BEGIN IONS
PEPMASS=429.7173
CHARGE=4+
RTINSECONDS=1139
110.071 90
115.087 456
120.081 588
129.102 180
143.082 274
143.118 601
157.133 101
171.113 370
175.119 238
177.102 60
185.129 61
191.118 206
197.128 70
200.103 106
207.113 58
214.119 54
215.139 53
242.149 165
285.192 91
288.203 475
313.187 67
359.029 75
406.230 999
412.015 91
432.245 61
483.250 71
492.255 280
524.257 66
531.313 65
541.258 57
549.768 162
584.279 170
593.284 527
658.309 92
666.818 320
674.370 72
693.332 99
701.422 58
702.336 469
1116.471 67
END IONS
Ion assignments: 175.12 (y1 +R), 288.20 (y2 +I), 406.23 (y6++), 492.26 (y8++ +GD), 549.77 (y9++ +D), 593.28 (y10++ +S), 666.82 (y11++ +F), 702.34 (y12++ +A), 143.08 (b2 +AA), 200.10 (b3 +G), 313.19 (b4 +L), 483.25 (y8-H2O++), 541.26 (y9-NH3++), 584.28 (y10-H2O++), 658.31 (y11-NH3++), 693.33 (y12-H2O++), 115.09 (a2), 285.19 (a4), 143.12 (int GL-CO), 157.13 (int LA-CO), 171.11 (int GL), 185.13 (int LA), 242.15 (int AGL), 524.26 (int HRTE), 110.07 (imm. H), 120.08 (imm. F)
Proposed peptides:
- AAGLAFSDGDHRTEIR | high, 99%
Modifications: none | Chemical formula: C72H114N24O25 | Bonds covered: 10 of 15 | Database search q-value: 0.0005 | Neutral mass: 1714.840 Da

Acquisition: Proteins were cut into peptides with trypsin. Note that the instrument was Q Exactive.